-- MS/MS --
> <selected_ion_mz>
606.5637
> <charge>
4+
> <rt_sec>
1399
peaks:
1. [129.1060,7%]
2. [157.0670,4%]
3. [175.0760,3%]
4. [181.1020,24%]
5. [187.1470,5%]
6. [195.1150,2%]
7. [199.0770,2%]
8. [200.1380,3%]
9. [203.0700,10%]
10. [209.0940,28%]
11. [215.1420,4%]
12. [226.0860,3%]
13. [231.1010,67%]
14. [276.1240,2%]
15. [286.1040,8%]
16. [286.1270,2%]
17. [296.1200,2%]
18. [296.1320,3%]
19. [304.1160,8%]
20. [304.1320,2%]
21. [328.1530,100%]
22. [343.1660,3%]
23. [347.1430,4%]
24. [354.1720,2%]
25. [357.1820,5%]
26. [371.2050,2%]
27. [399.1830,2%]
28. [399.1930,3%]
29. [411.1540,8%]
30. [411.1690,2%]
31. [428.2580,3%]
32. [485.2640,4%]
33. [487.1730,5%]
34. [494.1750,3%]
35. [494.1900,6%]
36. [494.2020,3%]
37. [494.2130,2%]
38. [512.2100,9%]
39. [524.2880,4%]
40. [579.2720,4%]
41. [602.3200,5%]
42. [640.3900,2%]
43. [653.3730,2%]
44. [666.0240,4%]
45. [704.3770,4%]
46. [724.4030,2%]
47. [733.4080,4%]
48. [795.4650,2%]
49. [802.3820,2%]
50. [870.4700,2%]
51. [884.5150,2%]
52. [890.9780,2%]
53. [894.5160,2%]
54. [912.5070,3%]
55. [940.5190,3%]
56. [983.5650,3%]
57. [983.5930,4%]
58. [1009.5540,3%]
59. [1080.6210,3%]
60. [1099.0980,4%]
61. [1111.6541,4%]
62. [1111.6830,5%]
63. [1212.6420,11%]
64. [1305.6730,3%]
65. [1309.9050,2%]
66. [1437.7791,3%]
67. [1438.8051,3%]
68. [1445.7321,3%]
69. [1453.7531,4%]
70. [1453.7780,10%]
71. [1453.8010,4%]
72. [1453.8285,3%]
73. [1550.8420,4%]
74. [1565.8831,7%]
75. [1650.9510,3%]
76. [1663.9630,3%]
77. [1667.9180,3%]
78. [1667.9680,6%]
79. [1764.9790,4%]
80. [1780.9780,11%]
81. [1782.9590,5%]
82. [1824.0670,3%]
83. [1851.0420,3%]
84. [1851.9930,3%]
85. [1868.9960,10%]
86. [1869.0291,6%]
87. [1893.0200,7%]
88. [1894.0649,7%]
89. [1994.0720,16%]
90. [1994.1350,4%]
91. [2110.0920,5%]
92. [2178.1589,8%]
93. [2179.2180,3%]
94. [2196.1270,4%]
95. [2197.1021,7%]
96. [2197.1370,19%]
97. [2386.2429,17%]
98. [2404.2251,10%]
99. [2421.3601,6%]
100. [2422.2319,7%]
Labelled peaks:
| m/z | ion |
|---|---|
| 231.10 | y2+ +PD |
| 328.15 | y3+ +P |
| 1438.81 | y13+ |
| 1780.98 | y16+ +ENV |
| 890.98 | y16++ |
| 1894.06 | y17+ +I |
| 2110.09 | y19+ +DT |
| 2197.14 | y20+ +S |
| 1099.10 | y20++ |
| 2179.22 | y20-H2O+ |
| 209.09 | b2-H2O+ |
| 296.12 | b3-H2O+ |
| 411.15 | b4-H2O+ |
| 512.21 | b5-H2O+ |
| 704.38 | b13-H2O++ |
| 602.32 | prec-NH3++++ |
| 175.08 | int SD-CO |
| 187.15 | int TI-CO |
| 195.12 | int PP |
| 200.14 | int KA |
| 203.07 | int SD |
| 215.14 | int TI |
| 286.10 | int SDT-H2O |
| 304.12 | int SDT |
| 343.17 | int ENV |
| 357.18 | int IEN |
| 428.26 | int KEGI |
Peptide candidates: {"EPSDTIENVKAKIQDKEGIPPD": "fairly confident, 90%"}
Mods: none; Calculated monoisotopic mass: 2422.2227 Da; Precursor mass error: +1.2 ppm; Matched intensity: 50%; Backbone bonds with an ion: 7 of 21; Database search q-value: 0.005; Observed mass: 2422.226 Da

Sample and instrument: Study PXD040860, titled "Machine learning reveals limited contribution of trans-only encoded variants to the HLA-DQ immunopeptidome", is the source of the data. The sample analysed here came from Homo sapiens. The sample: run type: fraction series; strain: IHW09100; material: HLA-homozygous B lymphoblastoid cells; medium: RPMI with 15% fetal bovine serum and sodium pyruvate; extract: HLA-DQ-bound peptides (SPVL3 antibody affinity eluate); fraction: RP-HPLC fraction 20. Take into account that no protease digestion was applied to these peptides. These spectra were measured on TripleTOF 5600.